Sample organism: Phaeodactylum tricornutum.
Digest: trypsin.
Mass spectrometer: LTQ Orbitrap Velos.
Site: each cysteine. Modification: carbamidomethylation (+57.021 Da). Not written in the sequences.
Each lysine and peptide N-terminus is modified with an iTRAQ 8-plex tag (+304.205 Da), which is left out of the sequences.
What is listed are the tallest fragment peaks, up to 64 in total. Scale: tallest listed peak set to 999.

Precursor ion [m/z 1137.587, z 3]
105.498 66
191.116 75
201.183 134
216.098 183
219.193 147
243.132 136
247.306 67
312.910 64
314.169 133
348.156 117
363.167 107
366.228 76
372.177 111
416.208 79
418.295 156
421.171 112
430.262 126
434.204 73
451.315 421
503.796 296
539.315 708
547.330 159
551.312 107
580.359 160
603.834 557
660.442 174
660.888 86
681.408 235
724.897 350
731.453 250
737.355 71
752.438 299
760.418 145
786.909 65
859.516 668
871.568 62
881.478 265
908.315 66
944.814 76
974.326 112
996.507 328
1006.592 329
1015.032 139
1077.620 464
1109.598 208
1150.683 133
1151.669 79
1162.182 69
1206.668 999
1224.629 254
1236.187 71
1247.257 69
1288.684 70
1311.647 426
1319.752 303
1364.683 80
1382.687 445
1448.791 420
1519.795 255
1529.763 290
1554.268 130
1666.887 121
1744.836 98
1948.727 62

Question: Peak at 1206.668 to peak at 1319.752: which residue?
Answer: Observed 113.084, residue mass 113.084, matched to leucine or isoleucine (L/I).

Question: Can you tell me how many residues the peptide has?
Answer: 25 residues in total.

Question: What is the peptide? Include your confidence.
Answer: LELAQFAELEAFSQFASDLDEATQ(deam)K - almost certain

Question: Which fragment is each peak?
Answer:
216.098  SQ internal
243.132  EL internal
314.169  ELA internal
348.156  FAE internal
363.167  FSQ internal
372.177  ELE internal
418.295  b1
421.171  FASD internal
434.204  AFSQ internal
451.315  y1
547.330  b2
580.359  y2
681.408  y3
731.453  b4
752.438  y4
859.516  b5
881.478  y5
996.507  y6
1006.592  b6
1077.620  b7
1109.598  y7
1206.668  b8
1224.629  y8
1311.647  y9
1319.752  b9
1364.683  y10-H2O
1382.687  y10
1448.791  b10
1529.763  y11
1666.887  b12
1744.836  y13

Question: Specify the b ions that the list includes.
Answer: b1, b2, b4, b5, b6, b7, b8, b9, b10 and b12.